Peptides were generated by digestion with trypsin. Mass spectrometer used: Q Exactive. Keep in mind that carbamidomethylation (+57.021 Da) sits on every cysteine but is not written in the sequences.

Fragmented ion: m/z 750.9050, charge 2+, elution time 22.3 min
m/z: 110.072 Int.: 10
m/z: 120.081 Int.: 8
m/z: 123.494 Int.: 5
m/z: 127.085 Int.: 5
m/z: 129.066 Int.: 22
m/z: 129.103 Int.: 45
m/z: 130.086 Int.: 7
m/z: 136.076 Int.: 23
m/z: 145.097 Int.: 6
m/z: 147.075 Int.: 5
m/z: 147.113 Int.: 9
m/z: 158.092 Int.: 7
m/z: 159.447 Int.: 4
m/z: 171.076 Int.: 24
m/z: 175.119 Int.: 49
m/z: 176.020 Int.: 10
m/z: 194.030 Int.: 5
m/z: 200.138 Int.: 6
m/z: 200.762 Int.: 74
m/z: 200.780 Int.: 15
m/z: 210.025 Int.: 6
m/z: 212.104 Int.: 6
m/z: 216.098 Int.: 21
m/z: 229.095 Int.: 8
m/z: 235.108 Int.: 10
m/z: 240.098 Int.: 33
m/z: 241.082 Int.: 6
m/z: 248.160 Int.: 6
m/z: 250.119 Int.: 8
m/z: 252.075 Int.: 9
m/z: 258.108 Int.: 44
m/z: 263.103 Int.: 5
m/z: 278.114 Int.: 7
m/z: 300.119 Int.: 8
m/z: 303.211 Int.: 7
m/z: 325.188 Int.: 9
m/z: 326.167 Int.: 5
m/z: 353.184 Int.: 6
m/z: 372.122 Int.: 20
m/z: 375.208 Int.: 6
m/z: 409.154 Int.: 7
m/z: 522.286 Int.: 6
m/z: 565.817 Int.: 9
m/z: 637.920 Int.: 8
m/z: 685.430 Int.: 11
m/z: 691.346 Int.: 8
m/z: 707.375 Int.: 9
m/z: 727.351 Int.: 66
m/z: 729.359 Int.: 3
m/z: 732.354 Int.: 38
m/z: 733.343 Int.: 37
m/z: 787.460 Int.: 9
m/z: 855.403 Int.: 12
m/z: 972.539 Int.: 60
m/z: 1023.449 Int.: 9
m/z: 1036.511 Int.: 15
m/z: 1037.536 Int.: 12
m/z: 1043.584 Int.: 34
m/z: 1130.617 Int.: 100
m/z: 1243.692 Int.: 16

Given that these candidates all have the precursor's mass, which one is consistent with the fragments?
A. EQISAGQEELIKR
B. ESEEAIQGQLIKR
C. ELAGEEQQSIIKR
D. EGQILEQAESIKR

Answer: A
Matched b and y ion counts: 10 for A, 2 for B, 4 for C and 2 for D.

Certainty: 99%
Peak labels: {"1130.62": "y10", "972.54": "y8", "175.12": "y1", "258.11": "b2", "1043.58": "y9", "240.10": "b2-H2O", "216.10": "SAG internal", "1243.69": "y11", "565.82": "y10++", "787.46": "y6", "303.21": "y2", "158.09": "y1-NH3", "241.08": "b2-NH3", "353.18": "b3-H2O", "522.29": "y9++"}